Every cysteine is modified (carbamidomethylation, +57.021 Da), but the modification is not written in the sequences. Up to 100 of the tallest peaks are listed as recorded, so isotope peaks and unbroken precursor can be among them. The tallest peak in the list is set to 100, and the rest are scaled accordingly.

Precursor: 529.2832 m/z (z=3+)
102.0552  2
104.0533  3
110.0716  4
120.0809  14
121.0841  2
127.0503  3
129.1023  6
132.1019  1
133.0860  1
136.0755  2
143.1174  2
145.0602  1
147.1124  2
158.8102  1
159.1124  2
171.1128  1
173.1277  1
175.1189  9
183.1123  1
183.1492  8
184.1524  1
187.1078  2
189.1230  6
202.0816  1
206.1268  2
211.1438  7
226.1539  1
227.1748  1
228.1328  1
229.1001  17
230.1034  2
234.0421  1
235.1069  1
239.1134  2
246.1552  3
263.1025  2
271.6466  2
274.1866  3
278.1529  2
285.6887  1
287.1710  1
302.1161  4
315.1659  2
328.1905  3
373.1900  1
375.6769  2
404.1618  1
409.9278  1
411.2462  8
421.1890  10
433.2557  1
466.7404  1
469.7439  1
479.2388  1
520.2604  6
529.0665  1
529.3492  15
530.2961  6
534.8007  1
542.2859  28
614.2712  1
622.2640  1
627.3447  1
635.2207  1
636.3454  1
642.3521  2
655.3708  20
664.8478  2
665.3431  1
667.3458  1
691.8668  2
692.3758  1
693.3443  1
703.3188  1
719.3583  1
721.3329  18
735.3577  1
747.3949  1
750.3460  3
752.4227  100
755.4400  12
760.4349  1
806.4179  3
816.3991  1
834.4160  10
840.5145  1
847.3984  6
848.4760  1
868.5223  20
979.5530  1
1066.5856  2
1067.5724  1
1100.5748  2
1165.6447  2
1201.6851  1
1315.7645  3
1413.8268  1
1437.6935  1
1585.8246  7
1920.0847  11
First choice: none found
Measured neutral mass: 1584.828 Da

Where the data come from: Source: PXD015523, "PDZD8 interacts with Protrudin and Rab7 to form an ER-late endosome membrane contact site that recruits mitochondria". Sample organism: Homo sapiens. The sample: strain: HCT116; material: cells; treatment: DSP crosslinking; extract: immunoprecipitation, on-bead tryptic digest. Proteolysis: trypsin. Instrument = Q Exactive Plus. Where isotope peaks gave a fragment's charge, it was converted to its singly charged m/z.